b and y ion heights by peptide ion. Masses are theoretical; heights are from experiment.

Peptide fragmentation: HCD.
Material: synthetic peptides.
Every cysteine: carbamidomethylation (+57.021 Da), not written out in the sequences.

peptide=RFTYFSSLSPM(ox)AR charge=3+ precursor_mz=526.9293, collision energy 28
175.119;5% [y1]
245.626;29% [y4^2]
246.156;4% [y2]
289.142;20% [y5^2]
345.684;1% [y6^2]
358.182;8% [b5^2]
393.191;9% [y3]
401.698;4% [b6^2]
405.224;8% [b3]
490.244;99% [y4]
545.272;12% [b9^2]
568.288;66% [b4]
577.276;100% [y5]
690.360;24% [y6]
715.356;39% [b5]
777.392;18% [y7]
802.388;19% [b6]
864.424;13% [y8]
889.420;51% [b7]
1002.504;13% [b8]
1089.536;5% [b9]

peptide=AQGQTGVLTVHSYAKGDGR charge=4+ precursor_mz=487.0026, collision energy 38
175.119;12% [y1]
200.103;29% [b2]
232.140;100% [y2]
257.124;7% [b3]
330.830;4% [y9^3]
347.167;4% [y3]
383.696;1% [y7^2]
397.535;2% [y11^3]
404.189;29% [y4]
427.212;12% [y8^2]
435.230;1% [y12^3]
495.741;57% [y9^2]
532.284;18% [y5]
543.252;4% [b6]
545.275;16% [y10^2]
595.799;27% [y11^2]
603.321;28% [y6]
642.321;2% [b7]
652.341;27% [y12^2]
701.875;2% [y13^2]
730.386;5% [y14^2]
766.384;36% [y7]
780.910;5% [y15^2]
853.416;87% [y8]
990.475;46% [y9]
1089.544;12% [y10]
1190.591;11% [y11]

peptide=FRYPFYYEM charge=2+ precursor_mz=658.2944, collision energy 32
150.058;37% [y1]
279.101;6% [y2]
282.650;2% [b4^2]
304.177;8% [b2]
356.184;3% [b5^2]
437.716;7% [b6^2]
442.164;3% [y3]
467.240;9% [b3]
519.248;2% [b7^2]
564.293;2% [b4]
711.361;36% [b5]
874.425;100% [b6]
1012.412;1% [y7]
1037.488;47% [b7]
1166.531;31% [b8]

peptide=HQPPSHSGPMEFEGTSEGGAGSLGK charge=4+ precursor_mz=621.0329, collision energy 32
147.113;5% [y1]
204.134;20% [y2]
266.125;100% [b2]
266.658;2% [y6^2]
317.218;11% [y3]
323.680;2% [y8^2]
342.664;5% [b6^2]
386.180;5% [b7^2]
395.842;1% [b11^3]
404.250;6% [y4]
414.691;7% [b8^2]
431.717;2% [y10^2]
461.272;27% [y5]
463.217;3% [b9^2]
482.241;2% [y11^2]
487.879;1% [b13^3]
506.886;2% [b14^3]
528.738;17% [b10^2]
532.309;11% [y6]
540.568;2% [b15^3]
547.262;3% [b5]
589.330;26% [y7]
593.259;71% [b11^2]
646.352;92% [y8]
666.793;30% [b12^2]
684.321;3% [b6]
713.328;1% [y15^2]
722.305;2% [b22^3]
731.314;20% [b13^2]
759.825;14% [b14^2]
771.353;2% [b7]
775.394;25% [y9]
810.349;4% [b15^2]
827.375;1% [y17^2]
828.375;2% [b8]
853.865;1% [b16^2]
862.427;22% [y10]
963.474;4% [y11]
975.408;1% [b19^2]
1020.496;7% [y12]
1149.538;1% [y13]
1185.511;2% [b11]

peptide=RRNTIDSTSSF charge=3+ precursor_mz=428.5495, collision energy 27
166.086;97% [y1]
253.118;29% [y2]
321.196;1% [b5^2]
378.709;67% [b6^2]
422.225;16% [b7^2]
472.749;35% [b8^2]
516.265;76% [b9^2]
559.781;100% [b10^2]

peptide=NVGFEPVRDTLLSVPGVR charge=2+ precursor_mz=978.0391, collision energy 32
175.119;40% [y1]
214.119;23% [b2]
271.140;12% [b3]
428.262;35% [y4]
614.362;12% [y6]
704.917;100% [y13^2]
727.446;4% [y7]
871.483;17% [y16^2]
899.473;6% [b8]
921.018;6% [y17^2]
941.578;50% [y9]
1014.500;38% [b9]
1056.605;15% [y10]
1115.548;4% [b10]
1428.748;6% [b13]
1527.817;46% [b14]
1780.959;6% [b17]

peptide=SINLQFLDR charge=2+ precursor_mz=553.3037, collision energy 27
175.119;7% [y1]
201.123;34% [b2]
290.146;8% [y2]
315.166;35% [b3]
396.224;2% [y6^2]
403.230;9% [y3]
428.250;9% [b4]
453.246;8% [y7^2]
509.788;1% [y8^2]
550.298;39% [y4]
556.309;2% [b5]
678.357;54% [y5]
791.441;30% [y6]
905.484;100% [y7]

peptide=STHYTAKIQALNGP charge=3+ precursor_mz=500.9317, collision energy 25
116.071;100% [y1]
173.092;74% [y2]
189.087;6% [b2]
287.135;6% [y3]
326.146;24% [b3]
395.198;6% [b7^2]
451.740;15% [b8^2]
489.209;9% [b4]
515.769;21% [b9^2]
551.288;62% [b10^2]
599.315;18% [y6]
607.830;71% [b11^2]
656.854;15% [y12^2]
661.294;15% [b6]
664.852;29% [b12^2]
693.362;32% [b13^2]
789.389;9% [b7]
902.473;6% [b8]

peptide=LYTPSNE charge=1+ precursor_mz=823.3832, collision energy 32
262.103;22% [y2]
277.155;14% [b2]
349.135;11% [y3]
378.202;5% [b3]
446.188;100% [y4]
547.236;20% [y5]

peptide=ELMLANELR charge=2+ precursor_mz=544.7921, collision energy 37
175.119;29% [y1]
243.134;50% [b2]
288.203;32% [y2]
358.208;2% [y6^2]
374.174;5% [b3]
417.246;6% [y3]
531.289;33% [y4]
602.326;100% [y5]
715.410;80% [y6]
846.450;66% [y7]
959.534;1% [y8]

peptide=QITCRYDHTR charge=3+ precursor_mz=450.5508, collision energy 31
175.119;13% [y1]
207.116;6% [y3^2]
276.167;8% [y2]
413.226;32% [y3]
424.212;10% [y6^2]
504.227;25% [y7^2]
528.253;6% [y4]
554.751;100% [y8^2]
611.293;12% [y9^2]
691.316;5% [y5]

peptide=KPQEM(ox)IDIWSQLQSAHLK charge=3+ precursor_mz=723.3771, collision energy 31
147.113;26% [y1]
226.155;11% [b2]
260.197;20% [y2]
354.214;5% [b3]
397.256;26% [y3]
398.737;7% [y7^2]
429.705;32% [b7^2]
462.767;3% [y8^2]
468.293;14% [y4]
483.256;4% [b4]
486.247;4% [b8^2]
506.283;12% [y9^2]
555.325;41% [y5]
579.287;21% [b9^2]
599.322;12% [y10^2]
622.803;7% [b10^2]
630.292;20% [b5]
683.383;57% [y6]
686.832;5% [b11^2]
743.376;14% [b6]
796.468;68% [y7]
807.403;5% [b13^2]
858.403;67% [b7]
924.526;29% [y8]
971.487;100% [b8]
1011.558;82% [y9]
1020.515;4% [y17^2]
1157.566;14% [b9]
1197.637;21% [y10]
1244.598;7% [b10]
1372.657;7% [b11]

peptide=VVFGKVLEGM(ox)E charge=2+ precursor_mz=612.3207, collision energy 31
148.060;35% [y1]
199.144;67% [b2]
295.096;11% [y2]
352.117;14% [y3]
513.252;6% [y9^2]
531.329;5% [b5]
594.244;7% [y5]
630.397;11% [b6]
743.481;5% [b7]
872.524;11% [b8]
878.429;40% [y8]
1025.497;100% [y9]

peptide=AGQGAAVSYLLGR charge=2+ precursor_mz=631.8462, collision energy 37
129.066;23% [b2]
175.119;14% [y1]
232.140;19% [y2]
257.124;22% [b3]
314.146;12% [b4]
345.224;15% [y3]
385.183;6% [b5]
456.220;4% [b6]
458.309;14% [y4]
621.372;21% [y5]
708.404;100% [y6]
807.472;69% [y7]
878.509;91% [y8]
949.547;32% [y9]
1006.568;86% [y10]
1134.627;1% [y11]
1191.648;1% [y12]